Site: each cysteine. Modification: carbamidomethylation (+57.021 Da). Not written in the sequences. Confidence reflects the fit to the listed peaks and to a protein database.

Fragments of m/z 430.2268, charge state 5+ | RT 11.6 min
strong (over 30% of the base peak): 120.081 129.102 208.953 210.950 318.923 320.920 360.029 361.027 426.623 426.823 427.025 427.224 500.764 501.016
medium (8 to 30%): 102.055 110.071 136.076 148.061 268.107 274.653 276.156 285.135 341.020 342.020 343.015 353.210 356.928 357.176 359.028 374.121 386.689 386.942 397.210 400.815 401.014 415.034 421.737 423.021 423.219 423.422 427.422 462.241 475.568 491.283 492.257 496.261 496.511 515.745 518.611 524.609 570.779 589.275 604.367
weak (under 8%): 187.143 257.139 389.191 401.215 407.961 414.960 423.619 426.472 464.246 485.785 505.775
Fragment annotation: y(1) +E at 148.06, y(2) +K at 276.16, y(4) +SK at 491.28, y(5) +L at 604.37, y(6)^2 +T at 353.21, y(7)^2 +H at 421.74, y(8)^2 +K at 485.79, y(14)^3 at 524.61, y(17)^5 +HKY at 400.82, b(2) +FH at 285.14, b(10)^2 at 589.28, a(2) at 257.14, precursor-H2O^5 at 426.62, precursor-NH3^5 at 426.82, imm. E at 102.06, imm. H at 110.07, imm. F at 120.08, imm. Y at 136.08, y(17)^5 iso1 at 401.01, y(17)^5 iso2 at 401.22, precursor-NH3^5 iso1 at 427.03, precursor-NH3^5 iso2 at 427.22, precursor-NH3^5 iso3 at 427.42
Candidate peptides:
* FHKYSGREGDKHTLSKKE (confidence 99%)
PTMs: none
Error: +2.6 ppm
Matched intensity: 41%
Bond coverage: 10 of 17
Taxon: Homo sapiens
Neutral mass: 2146.098 Da

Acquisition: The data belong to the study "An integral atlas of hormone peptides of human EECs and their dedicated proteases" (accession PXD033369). The biological source of the sample is Homo sapiens. Sample details: genotype: wild type. Enzyme field: none; sample not digested. Instrument used: Orbitrap Exploris 480.